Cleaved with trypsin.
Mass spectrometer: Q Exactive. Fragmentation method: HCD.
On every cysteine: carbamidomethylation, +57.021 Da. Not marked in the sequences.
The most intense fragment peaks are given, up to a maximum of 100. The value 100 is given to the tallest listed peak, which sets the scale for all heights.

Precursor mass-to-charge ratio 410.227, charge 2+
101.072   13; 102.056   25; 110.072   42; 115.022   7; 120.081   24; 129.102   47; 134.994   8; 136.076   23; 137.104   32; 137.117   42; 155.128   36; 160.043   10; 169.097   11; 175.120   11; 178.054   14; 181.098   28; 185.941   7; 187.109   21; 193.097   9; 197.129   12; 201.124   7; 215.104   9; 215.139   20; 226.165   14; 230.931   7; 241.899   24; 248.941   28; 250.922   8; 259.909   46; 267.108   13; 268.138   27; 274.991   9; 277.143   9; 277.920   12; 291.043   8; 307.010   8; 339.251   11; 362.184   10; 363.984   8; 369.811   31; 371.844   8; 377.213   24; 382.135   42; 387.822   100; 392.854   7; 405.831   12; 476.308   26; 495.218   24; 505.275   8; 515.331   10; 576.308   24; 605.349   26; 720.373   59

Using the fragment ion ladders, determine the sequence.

The 2+ precursor ion, m/z 410.227, has neutral mass 818.439 Da.

From a start of water plus a proton (19.018), the y ions read from the C-terminal end:
y1 155.128: +136.110 = K(+8.01)
y2 226.165: +71.037 = A
y3 339.251: +113.086 = L/I
y4 476.308: +137.057 = H
y5 605.349: +129.041 = E
y6 720.373: +115.024 = D
Step from the last y ion to MH+: 99.07 = V

Matched to VDEHLAK(+8), 818.438 Da calc. The ladders do not distinguish L from I.

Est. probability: 99%
Peaks accounted for: {"E immonium": 102.056, "H immonium": 110.072, "y1-H2O": 137.117, "y1": 155.128, "a2": 187.109, "b2": 215.104, "y2": 226.165, "y3": 339.251, "int DEH": 382.135, "y4": 476.308, "int DEHL": 495.218, "y5": 605.349, "y6": 720.373}